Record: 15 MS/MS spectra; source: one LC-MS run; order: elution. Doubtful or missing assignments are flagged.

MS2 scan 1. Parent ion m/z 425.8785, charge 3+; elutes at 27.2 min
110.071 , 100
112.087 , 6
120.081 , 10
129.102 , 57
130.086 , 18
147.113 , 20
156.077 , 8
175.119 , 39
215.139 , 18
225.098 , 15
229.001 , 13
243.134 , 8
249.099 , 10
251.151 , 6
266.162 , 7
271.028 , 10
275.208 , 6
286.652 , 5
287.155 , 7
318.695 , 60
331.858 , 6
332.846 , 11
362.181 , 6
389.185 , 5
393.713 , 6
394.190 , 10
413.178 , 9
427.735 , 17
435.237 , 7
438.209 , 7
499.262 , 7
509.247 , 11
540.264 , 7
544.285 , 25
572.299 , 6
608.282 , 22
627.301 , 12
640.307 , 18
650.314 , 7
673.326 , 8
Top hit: no reliable match

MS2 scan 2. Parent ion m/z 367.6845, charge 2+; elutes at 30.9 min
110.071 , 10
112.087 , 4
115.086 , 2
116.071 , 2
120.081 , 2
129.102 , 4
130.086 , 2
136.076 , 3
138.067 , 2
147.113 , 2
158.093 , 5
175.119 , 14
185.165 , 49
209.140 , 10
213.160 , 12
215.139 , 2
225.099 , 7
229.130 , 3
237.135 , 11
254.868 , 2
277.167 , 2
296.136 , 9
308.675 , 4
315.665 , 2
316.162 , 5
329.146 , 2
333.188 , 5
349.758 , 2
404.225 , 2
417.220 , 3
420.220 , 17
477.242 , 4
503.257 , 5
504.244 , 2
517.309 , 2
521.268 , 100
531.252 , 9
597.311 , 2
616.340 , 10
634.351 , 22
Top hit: M[+15.9949]GLGNAR
Estimated confidence: 45%
Could also be: none
Matched peaks:
110.071 , 10 unassigned
112.087 , 4 R-17 immonium
115.086 , 2 unassigned
116.071 , 2 unassigned
120.081 , 2 unassigned
129.102 , 4 unassigned
130.086 , 2 unassigned
136.076 , 3 unassigned
138.067 , 2 unassigned
147.113 , 2 unassigned
158.093 , 5 y1-17
175.119 , 14 y1
185.165 , 49 unassigned
209.140 , 10 unassigned
213.160 , 12 unassigned
215.139 , 2 unassigned
225.099 , 7 unassigned
229.130 , 3 y2-17
237.135 , 11 unassigned
254.868 , 2 unassigned
277.167 , 2 unassigned
296.136 , 9 unassigned
308.675 , 4 unassigned
315.665 , 2 unassigned
316.162 , 5 unassigned
329.146 , 2 unassigned
333.188 , 5 unassigned
349.758 , 2 unassigned
404.225 , 2 unassigned
417.220 , 3 y4
420.220 , 17 unassigned
477.242 , 4 unassigned
503.257 , 5 unassigned
504.244 , 2 unassigned
517.309 , 2 unassigned
521.268 , 100 unassigned
531.252 , 9 unassigned
597.311 , 2 unassigned
616.340 , 10 unassigned
634.351 , 22 unassigned

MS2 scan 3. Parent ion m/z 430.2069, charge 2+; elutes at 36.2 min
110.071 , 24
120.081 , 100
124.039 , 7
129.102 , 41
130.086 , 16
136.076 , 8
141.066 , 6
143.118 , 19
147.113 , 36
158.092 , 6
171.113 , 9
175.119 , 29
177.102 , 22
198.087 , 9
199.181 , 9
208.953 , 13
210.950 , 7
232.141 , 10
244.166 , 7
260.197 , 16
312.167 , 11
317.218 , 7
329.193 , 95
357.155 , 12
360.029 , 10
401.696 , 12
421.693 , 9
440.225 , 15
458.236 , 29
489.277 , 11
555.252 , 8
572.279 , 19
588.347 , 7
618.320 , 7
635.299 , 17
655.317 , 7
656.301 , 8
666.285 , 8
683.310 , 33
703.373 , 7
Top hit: unidentified

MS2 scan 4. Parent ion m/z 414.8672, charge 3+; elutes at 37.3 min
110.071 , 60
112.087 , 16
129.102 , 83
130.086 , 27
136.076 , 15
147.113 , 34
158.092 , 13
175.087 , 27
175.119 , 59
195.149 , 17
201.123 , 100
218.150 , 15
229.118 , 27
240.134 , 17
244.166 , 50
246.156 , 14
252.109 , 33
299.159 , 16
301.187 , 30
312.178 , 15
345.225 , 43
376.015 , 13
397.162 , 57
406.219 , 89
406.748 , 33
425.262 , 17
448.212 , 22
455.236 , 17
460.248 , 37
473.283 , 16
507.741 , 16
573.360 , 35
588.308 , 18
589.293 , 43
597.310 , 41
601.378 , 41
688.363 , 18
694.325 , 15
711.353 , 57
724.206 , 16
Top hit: none found

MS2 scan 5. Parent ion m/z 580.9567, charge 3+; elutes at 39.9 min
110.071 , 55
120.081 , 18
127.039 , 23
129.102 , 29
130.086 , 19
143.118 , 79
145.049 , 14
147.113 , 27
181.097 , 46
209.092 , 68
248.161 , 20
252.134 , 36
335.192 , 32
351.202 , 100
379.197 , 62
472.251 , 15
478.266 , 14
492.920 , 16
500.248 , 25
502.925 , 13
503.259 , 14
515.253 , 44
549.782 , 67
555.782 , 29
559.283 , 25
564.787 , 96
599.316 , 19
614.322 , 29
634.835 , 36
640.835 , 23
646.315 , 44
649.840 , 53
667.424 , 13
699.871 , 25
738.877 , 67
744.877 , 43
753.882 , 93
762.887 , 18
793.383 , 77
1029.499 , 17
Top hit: not identified

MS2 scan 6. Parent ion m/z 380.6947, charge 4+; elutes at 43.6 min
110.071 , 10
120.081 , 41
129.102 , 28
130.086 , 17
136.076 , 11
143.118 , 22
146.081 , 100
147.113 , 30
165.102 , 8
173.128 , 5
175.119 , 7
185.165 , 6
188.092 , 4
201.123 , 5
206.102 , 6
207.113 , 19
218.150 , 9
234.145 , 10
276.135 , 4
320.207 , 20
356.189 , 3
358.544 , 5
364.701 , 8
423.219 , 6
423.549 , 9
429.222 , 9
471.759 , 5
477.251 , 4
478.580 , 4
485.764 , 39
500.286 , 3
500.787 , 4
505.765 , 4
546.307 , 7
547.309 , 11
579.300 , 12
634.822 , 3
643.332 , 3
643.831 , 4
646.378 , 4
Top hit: SFQFKRDEYTAK
Estimated confidence: 85%
Could also be: none
Matched peaks:
110.071 , 10 unassigned
120.081 , 41 F immonium
129.102 , 28 y1-18
130.086 , 17 y1-17
136.076 , 11 Y immonium
143.118 , 22 unassigned
146.081 , 100 unassigned
147.113 , 30 y1
165.102 , 8 unassigned
173.128 , 5 unassigned
175.119 , 7 unassigned
185.165 , 6 unassigned
188.092 , 4 unassigned
201.123 , 5 y2-17
206.102 , 6 unassigned
207.113 , 19 a2
218.150 , 9 y2
234.145 , 10 unassigned
276.135 , 4 unassigned
320.207 , 20 unassigned
356.189 , 3 unassigned
358.544 , 5 unassigned
364.701 , 8 unassigned
423.219 , 6 unassigned
423.549 , 9 unassigned
429.222 , 9 y10^3
471.759 , 5 unassigned
477.251 , 4 unassigned
478.580 , 4 unassigned
485.764 , 39 unassigned
500.286 , 3 unassigned
500.787 , 4 unassigned
505.765 , 4 y8^2
546.307 , 7 unassigned
547.309 , 11 unassigned
579.300 , 12 y9^2
634.822 , 3 y10-17^2
643.332 , 3 y10^2
643.831 , 4 y10^2+i
646.378 , 4 unassigned

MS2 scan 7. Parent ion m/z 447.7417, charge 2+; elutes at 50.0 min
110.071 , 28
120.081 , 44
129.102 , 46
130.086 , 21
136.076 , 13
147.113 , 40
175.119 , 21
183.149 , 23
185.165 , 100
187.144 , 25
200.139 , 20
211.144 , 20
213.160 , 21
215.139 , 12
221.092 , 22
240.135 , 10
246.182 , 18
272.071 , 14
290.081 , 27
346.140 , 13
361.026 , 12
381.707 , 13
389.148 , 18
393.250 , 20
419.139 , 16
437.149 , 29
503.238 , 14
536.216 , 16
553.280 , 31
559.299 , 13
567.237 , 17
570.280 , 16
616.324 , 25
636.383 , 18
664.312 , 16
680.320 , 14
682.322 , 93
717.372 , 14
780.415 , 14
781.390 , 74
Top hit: IVEC[+57.0215]FVK
Estimated confidence: 95%
Could also be: none
Matched peaks:
110.071 , 28 unassigned
120.081 , 44 F immonium
129.102 , 46 y1-18
130.086 , 21 y1-17
136.076 , 13 unassigned
147.113 , 40 y1
175.119 , 21 unassigned
183.149 , 23 unassigned
185.165 , 100 a2
187.144 , 25 unassigned
200.139 , 20 unassigned
211.144 , 20 unassigned
213.160 , 21 b2
215.139 , 12 unassigned
221.092 , 22 unassigned
240.135 , 10 unassigned
246.182 , 18 y2
272.071 , 14 EC[+57.0215]-18 internal
290.081 , 27 EC[+57.0215] internal
346.140 , 13 unassigned
361.026 , 12 unassigned
381.707 , 13 unassigned
389.148 , 18 VEC[+57.0215] internal
393.250 , 20 y3
419.139 , 16 EC[+57.0215]F-18 internal
437.149 , 29 EC[+57.0215]F internal
503.238 , 14 unassigned
536.216 , 16 VEC[+57.0215]F internal
553.280 , 31 y4
559.299 , 13 unassigned
567.237 , 17 unassigned
570.280 , 16 unassigned
616.324 , 25 unassigned
636.383 , 18 unassigned
664.312 , 16 y5-18
680.320 , 14 unassigned
682.322 , 93 y5
717.372 , 14 unassigned
780.415 , 14 unassigned
781.390 , 74 y6

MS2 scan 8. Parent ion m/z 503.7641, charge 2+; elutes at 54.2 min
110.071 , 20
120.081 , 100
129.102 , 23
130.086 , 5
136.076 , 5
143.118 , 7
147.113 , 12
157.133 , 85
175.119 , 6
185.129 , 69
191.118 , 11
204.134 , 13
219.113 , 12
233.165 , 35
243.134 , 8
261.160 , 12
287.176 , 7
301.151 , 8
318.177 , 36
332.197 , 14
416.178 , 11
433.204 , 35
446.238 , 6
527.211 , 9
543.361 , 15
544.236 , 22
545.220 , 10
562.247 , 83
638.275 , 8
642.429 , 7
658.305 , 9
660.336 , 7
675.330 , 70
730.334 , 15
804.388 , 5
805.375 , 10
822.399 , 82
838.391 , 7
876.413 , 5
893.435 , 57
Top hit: IAFLEDNGK
Estimated confidence: 99%
Could also be: none
Matched peaks:
110.071 , 20 unassigned
120.081 , 100 F immonium
129.102 , 23 y1-18
130.086 , 5 y1-17
136.076 , 5 unassigned
143.118 , 7 unassigned
147.113 , 12 y1
157.133 , 85 a2
175.119 , 6 unassigned
185.129 , 69 b2
191.118 , 11 AF-28 internal
204.134 , 13 y2
219.113 , 12 AF internal
233.165 , 35 FL-28 internal
243.134 , 8 LE internal
261.160 , 12 FL internal
287.176 , 7 unassigned
301.151 , 8 y3-17
318.177 , 36 y3
332.197 , 14 b3
416.178 , 11 y4-17
433.204 , 35 y4
446.238 , 6 unassigned
527.211 , 9 unassigned
543.361 , 15 unassigned
544.236 , 22 y5-18
545.220 , 10 y5-17
562.247 , 83 y5
638.275 , 8 unassigned
642.429 , 7 unassigned
658.305 , 9 y6-17
660.336 , 7 unassigned
675.330 , 70 y6
730.334 , 15 unassigned
804.388 , 5 y7-18
805.375 , 10 y7-17
822.399 , 82 y7
838.391 , 7 unassigned
876.413 , 5 y8-17
893.435 , 57 y8

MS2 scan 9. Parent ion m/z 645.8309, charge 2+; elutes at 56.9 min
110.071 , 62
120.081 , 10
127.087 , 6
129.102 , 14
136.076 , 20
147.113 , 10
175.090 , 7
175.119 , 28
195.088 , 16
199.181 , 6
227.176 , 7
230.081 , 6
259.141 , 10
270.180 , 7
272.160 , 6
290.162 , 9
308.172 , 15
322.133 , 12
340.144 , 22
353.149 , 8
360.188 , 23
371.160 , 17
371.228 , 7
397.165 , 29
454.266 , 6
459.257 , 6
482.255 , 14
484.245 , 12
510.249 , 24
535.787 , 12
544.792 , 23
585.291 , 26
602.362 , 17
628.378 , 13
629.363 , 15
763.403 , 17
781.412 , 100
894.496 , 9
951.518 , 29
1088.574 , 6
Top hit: no peptide assigned

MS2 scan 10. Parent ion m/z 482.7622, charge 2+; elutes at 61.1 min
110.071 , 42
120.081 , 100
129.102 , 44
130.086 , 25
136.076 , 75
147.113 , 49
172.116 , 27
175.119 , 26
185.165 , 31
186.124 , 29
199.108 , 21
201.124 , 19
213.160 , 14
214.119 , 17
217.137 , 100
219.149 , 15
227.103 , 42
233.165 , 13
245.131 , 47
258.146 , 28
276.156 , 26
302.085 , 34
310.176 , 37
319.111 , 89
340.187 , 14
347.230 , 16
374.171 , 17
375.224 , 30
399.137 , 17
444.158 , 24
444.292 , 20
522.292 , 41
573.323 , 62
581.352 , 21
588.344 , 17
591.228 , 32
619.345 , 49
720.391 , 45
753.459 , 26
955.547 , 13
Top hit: MLFPEISK
Estimated confidence: 75%
Could also be: none
Matched peaks:
110.071 , 42 unassigned
120.081 , 100 F immonium
129.102 , 44 y1-18
130.086 , 25 y1-17
136.076 , 75 unassigned
147.113 , 49 y1
172.116 , 27 unassigned
175.119 , 26 unassigned
185.165 , 31 unassigned
186.124 , 29 unassigned
199.108 , 21 unassigned
201.124 , 19 unassigned
213.160 , 14 unassigned
214.119 , 17 unassigned
217.137 , 100 a2
219.149 , 15 unassigned
227.103 , 42 unassigned
233.165 , 13 unassigned
245.131 , 47 b2
258.146 , 28 unassigned
276.156 , 26 unassigned
302.085 , 34 unassigned
310.176 , 37 unassigned
319.111 , 89 unassigned
340.187 , 14 PEI internal
347.230 , 16 y3
374.171 , 17 FPE internal
375.224 , 30 unassigned
399.137 , 17 unassigned
444.158 , 24 unassigned
444.292 , 20 unassigned
522.292 , 41 unassigned
573.323 , 62 y5
581.352 , 21 unassigned
588.344 , 17 unassigned
591.228 , 32 unassigned
619.345 , 49 unassigned
720.391 , 45 y6
753.459 , 26 unassigned
955.547 , 13 unassigned

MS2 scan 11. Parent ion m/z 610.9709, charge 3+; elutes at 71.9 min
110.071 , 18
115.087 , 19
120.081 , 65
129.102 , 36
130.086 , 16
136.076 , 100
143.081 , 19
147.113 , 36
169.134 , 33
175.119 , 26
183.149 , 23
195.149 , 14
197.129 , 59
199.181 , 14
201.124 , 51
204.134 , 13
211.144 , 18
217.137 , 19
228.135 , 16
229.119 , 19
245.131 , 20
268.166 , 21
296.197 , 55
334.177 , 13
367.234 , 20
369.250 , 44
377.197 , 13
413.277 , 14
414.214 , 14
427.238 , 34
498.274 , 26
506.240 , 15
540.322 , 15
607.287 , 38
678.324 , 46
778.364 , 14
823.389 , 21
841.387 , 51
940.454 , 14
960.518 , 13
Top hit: YPESTSILVYATEAMR
Estimated confidence: 99%
Could also be: none
Matched peaks:
110.071 , 18 unassigned
115.087 , 19 unassigned
120.081 , 65 unassigned
129.102 , 36 unassigned
130.086 , 16 unassigned
136.076 , 100 Y immonium
143.081 , 19 unassigned
147.113 , 36 unassigned
169.134 , 33 unassigned
175.119 , 26 y1
183.149 , 23 unassigned
195.149 , 14 unassigned
197.129 , 59 unassigned
199.181 , 14 unassigned
201.124 , 51 unassigned
204.134 , 13 unassigned
211.144 , 18 unassigned
217.137 , 19 unassigned
228.135 , 16 unassigned
229.119 , 19 unassigned
245.131 , 20 unassigned
268.166 , 21 unassigned
296.197 , 55 unassigned
334.177 , 13 VYA internal
367.234 , 20 unassigned
369.250 , 44 unassigned
377.197 , 13 y3
413.277 , 14 SILV internal
414.214 , 14 unassigned
427.238 , 34 unassigned
498.274 , 26 unassigned
506.240 , 15 y4
540.322 , 15 unassigned
607.287 , 38 y5
678.324 , 46 y6
778.364 , 14 b7
823.389 , 21 unassigned
841.387 , 51 y7
940.454 , 14 y8
960.518 , 13 unassigned

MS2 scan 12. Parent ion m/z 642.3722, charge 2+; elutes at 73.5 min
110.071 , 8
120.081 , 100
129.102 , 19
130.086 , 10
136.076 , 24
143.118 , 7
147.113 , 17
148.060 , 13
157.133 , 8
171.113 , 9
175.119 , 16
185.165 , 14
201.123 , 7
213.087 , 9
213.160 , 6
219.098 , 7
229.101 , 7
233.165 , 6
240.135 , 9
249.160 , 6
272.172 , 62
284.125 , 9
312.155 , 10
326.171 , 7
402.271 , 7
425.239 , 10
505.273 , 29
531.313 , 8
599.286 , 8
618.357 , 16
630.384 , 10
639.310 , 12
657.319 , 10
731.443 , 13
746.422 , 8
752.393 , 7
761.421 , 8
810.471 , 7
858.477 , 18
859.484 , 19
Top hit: LPDVLFIVDPR
Estimated confidence: 70%
Could also be: none
Matched peaks:
110.071 , 8 unassigned
120.081 , 100 F immonium
129.102 , 19 unassigned
130.086 , 10 unassigned
136.076 , 24 unassigned
143.118 , 7 unassigned
147.113 , 17 unassigned
148.060 , 13 unassigned
157.133 , 8 unassigned
171.113 , 9 unassigned
175.119 , 16 y1
185.165 , 14 unassigned
201.123 , 7 unassigned
213.087 , 9 unassigned
213.160 , 6 unassigned
219.098 , 7 unassigned
229.101 , 7 unassigned
233.165 , 6 unassigned
240.135 , 9 unassigned
249.160 , 6 unassigned
272.172 , 62 y2
284.125 , 9 unassigned
312.155 , 10 PDV internal
326.171 , 7 b3
402.271 , 7 unassigned
425.239 , 10 b4
505.273 , 29 unassigned
531.313 , 8 unassigned
599.286 , 8 unassigned
618.357 , 16 unassigned
630.384 , 10 unassigned
639.310 , 12 unassigned
657.319 , 10 unassigned
731.443 , 13 unassigned
746.422 , 8 y6
752.393 , 7 unassigned
761.421 , 8 unassigned
810.471 , 7 unassigned
858.477 , 18 unassigned
859.484 , 19 unassigned
Likely also present: LGEGTGAALM[+15.9949]FPMVEAALK, charge 3, m/z 641.33; its peaks: 147.113 y1, 171.113 b2, 402.271 y4, 531.313 y5, 630.384 y6, 657.319 b8, 761.421 y7, 858.477 y8

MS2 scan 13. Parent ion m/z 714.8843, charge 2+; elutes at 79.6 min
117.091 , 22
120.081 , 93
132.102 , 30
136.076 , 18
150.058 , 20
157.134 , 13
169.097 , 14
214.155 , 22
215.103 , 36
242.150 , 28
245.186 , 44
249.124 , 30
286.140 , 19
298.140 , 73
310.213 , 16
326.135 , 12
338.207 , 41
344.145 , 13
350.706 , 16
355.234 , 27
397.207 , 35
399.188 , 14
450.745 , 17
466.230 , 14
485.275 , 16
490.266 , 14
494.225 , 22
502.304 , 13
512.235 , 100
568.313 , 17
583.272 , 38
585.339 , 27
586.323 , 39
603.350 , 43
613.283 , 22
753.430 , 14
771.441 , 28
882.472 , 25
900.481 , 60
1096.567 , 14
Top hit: unknown

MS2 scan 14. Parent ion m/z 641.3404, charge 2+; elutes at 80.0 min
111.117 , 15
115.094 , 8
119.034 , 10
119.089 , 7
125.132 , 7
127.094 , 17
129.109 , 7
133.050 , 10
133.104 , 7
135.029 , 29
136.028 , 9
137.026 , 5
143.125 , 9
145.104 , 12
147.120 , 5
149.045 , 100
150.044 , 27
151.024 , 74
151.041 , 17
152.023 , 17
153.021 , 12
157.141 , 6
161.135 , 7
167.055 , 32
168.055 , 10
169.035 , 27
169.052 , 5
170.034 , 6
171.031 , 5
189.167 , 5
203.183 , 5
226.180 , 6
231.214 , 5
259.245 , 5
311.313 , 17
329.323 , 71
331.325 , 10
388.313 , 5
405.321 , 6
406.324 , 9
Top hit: no peptide assigned

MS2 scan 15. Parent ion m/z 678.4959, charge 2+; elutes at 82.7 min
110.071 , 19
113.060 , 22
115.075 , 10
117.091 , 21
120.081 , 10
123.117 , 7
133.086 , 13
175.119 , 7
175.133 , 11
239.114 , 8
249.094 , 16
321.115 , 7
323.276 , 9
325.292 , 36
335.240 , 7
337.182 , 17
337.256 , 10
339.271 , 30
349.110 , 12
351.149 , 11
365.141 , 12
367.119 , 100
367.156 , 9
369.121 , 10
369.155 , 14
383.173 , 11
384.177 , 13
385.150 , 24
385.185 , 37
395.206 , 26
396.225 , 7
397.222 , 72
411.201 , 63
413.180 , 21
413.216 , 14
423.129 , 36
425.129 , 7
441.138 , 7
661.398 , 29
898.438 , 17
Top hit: no confident match

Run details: Sample source (organism): Dehalobacter restrictus. The enzyme used for digestion was trypsin. Note that the data were acquired on Orbitrap Exploris 480 with HCD fragmentation.